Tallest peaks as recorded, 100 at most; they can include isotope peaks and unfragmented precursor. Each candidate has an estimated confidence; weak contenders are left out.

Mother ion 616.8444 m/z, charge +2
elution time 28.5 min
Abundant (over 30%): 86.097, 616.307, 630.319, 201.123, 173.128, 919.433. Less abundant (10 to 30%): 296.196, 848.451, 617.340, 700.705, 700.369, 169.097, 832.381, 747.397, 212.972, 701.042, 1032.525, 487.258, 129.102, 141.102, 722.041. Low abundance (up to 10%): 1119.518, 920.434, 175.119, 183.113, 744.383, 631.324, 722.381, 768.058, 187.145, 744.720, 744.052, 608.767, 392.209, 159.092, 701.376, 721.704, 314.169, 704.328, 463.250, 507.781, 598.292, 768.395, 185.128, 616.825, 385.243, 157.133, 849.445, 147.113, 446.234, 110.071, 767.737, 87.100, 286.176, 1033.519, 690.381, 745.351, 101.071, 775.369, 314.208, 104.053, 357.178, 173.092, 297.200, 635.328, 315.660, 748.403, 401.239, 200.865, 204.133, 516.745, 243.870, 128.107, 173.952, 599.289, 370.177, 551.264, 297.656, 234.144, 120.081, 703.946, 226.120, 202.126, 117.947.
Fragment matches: 147.113 y1 | 234.144 y2 | 392.209 y4 | 463.250 y5 | 690.381 y7 | 747.397 y8 | 848.451 y9 | 201.123 b2 | 314.208 b3 | 385.243 b4 | 129.102 y1-H2O | 507.781 y11-H2O++ | 183.113 b2-H2O | 296.196 b3-H2O | 173.128 a2 | 286.176 internal TIA | 86.097 immonium L/I | 101.071 immonium Q | 87.100 immonium L/I isotope | 202.126 b2 isotope | 297.200 b3-H2O isotope | 748.403 y8 isotope
Peptide matches:
#1 VTIATGQVAGTSK | high, 99%
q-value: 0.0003; Protein's organism: Bos taurus; Neutral mass: 1231.674 Da
Probable co-eluting peptide: ISLSSDPSGGANK (2+, m/z 616.81): 401.239 b4 | 446.234 y5 | 630.319 y7 | 745.351 y8 | 832.381 y9

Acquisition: Origin (species): Bos taurus. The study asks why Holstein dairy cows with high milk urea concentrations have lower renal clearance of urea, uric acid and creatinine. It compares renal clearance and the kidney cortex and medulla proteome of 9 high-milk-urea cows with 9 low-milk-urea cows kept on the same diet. The proteins underwent trypsin digestion. The data come from Q Exactive HF.